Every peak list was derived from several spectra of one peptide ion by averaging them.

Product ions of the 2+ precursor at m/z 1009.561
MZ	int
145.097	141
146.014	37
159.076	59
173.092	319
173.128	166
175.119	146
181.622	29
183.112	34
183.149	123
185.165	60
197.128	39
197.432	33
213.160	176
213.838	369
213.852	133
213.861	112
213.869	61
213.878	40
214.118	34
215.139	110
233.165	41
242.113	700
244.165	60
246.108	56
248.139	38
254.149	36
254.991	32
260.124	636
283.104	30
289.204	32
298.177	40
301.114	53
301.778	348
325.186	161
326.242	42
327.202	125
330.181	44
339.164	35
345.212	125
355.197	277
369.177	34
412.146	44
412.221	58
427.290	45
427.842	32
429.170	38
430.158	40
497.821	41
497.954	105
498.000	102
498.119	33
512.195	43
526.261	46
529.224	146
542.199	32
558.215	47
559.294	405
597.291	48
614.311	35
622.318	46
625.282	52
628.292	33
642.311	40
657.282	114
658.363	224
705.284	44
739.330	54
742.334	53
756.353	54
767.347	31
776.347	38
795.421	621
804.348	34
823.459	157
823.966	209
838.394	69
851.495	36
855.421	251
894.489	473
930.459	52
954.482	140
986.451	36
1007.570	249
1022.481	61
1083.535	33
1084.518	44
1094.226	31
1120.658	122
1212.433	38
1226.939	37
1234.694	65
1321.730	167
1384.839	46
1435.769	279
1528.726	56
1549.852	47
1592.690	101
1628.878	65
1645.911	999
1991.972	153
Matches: {"TASIPINSNLIVHVGNNVR": "secure, 99%"}
Elemental formula: C87H148N28O27
Matched intensity: 58%
Protein match: Translocation and assembly module subunit TamB (tamB, P39321)
Order taken from the database: T1-A2, P5-I6, G15-V18
Labelled peaks:
a_2: 145.097
int AS: 159.076
b_2: 173.092
y_1: 175.119
int IV-CO: 185.165
int IV: 213.160
int NV: 214.118
b_3-H2O: 242.113
b_3: 260.124
int SIP: 298.177
int PIN: 325.186
int LIV: 326.242
b_4-H2O: 355.197
int PINS: 412.221
int PINSN: 526.261
y_5: 559.294
y_6: 658.363
y_7: 795.421
y_15++: 823.459
y_15++ iso1: 823.966
y_8: 894.489
y_9: 1007.570
y_10: 1120.658
y_11: 1234.694
y_12: 1321.730
y_13: 1435.769
y_15-NH3: 1628.878
y_15: 1645.911

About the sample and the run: The sample derives from Escherichia coli. Tandem mass spectra were obtained by HCD.